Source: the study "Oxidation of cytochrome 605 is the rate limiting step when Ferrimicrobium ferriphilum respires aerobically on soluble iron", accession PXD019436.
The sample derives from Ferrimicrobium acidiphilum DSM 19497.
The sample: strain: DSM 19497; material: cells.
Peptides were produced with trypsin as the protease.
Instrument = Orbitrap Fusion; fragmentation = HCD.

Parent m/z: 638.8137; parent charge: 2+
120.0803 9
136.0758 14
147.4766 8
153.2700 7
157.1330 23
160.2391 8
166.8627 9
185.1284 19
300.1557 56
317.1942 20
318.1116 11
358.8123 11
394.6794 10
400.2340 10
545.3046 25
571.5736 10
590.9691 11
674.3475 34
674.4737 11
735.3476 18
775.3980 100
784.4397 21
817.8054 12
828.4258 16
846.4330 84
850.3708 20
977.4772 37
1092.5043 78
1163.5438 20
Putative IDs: {"LADMATQ(deam)IDAAR": "high, 99%"}
PTMs: deamidation on Q7
Ion assignments:
317.19	y3
545.30	y5
674.35	y6
775.40	y7
846.43	y8
977.48	y9
1092.50	y10
1163.54	y11
185.13	b2
300.16	b3
828.43	y8-H2O
157.13	a2
318.11	internal-ADM